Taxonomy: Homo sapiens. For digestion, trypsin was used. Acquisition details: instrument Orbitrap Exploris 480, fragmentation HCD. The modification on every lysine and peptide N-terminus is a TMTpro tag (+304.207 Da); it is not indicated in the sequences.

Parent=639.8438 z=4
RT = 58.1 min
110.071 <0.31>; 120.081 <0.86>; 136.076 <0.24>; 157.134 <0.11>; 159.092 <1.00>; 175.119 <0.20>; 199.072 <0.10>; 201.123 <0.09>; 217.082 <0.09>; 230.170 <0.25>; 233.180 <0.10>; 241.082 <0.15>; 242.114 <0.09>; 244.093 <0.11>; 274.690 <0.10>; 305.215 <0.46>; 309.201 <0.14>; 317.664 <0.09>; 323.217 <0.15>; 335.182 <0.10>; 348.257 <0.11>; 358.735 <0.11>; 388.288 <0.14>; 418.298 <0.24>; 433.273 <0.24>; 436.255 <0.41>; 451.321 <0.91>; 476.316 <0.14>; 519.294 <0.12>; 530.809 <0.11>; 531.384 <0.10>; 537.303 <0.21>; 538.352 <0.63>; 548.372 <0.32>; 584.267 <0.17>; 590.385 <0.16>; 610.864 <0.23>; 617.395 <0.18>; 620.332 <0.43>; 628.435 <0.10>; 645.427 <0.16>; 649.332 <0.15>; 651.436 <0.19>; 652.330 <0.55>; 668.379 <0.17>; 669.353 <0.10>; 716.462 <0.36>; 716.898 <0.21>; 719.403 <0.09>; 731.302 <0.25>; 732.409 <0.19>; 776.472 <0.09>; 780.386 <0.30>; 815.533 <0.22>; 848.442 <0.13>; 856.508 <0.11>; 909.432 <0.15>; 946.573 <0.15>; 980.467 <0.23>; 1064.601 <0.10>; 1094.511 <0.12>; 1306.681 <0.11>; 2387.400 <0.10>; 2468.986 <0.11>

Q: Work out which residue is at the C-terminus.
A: The residue is lysine (K).

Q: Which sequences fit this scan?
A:
1. MTDQEAIQDLWQWRK - very high

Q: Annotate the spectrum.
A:
159.09  Imm-W
451.32  y1
652.33  b3
305.22  whole tag
436.26  b1
780.39  b4
610.86  y6++
980.47  b6
537.30  b2
732.41  y8++
668.38  y7++
909.43  b5
519.29  b2-H2O
776.47  y3-NH3

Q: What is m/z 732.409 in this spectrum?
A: Ion y8++ is the peak at m/z 732.409: the last 8 residues (QDLWQWRK), charge 2+.

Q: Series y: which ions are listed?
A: y1, y6, y7 and y8.

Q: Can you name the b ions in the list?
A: b1, b2, b3, b4, b5 and b6.